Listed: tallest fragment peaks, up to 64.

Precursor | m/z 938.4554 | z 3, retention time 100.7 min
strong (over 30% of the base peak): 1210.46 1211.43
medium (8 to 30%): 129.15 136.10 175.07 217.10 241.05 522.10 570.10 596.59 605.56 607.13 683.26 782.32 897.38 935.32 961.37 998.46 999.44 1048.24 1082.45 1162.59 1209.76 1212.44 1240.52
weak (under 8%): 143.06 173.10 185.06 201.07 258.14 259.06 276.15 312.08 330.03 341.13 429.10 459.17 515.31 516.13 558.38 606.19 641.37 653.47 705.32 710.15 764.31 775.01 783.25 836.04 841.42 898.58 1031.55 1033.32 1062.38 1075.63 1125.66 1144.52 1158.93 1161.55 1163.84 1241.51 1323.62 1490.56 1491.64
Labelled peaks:
136.10 → immonium Y
143.06 → a2
175.07 → y1
258.14 → y2-H2O
276.15 → y2
570.10 → y4
605.56 → y10 2+
683.26 → y5
710.15 → b12 2+
764.31 → y6-H2O
782.32 → y6
897.38 → y7
961.37 → b8
998.46 → y8
1144.52 → b10-NH3
1161.55 → b10
1210.46 → y10
1211.43 → y10 isotope
1323.62 → y11
1490.56 → b13
1491.64 → b13 isotope
Suggested sequence: GIKQEEFESIEEALPDTDVLYMTR [confident]
Elemental formula: C123H193N29O44S; Calculated monoisotopic mass: 2812.3477 Da; Precursor error: -1.2 ppm; Explained intensity: 50%; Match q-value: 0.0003; Neutral mass: 2812.344 Da; Residues whose order the peaks leave open: G1-E8, S9-I10, P15-D16, Y21-M22

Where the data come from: In terms of species, the sample is from Xenopus laevis. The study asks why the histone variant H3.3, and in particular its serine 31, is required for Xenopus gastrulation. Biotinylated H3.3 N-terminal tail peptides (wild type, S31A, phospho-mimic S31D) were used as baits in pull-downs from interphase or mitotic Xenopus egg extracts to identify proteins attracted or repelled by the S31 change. Sample details: material: egg extract; extract: biotinylated H3.3 N-terminal tail peptide pull-down, streptavidin beads. Proteolysis: trypsin. Measured on Orbitrap Fusion (HCD). The fragment scans are low resolution (about ±0.5 m/z).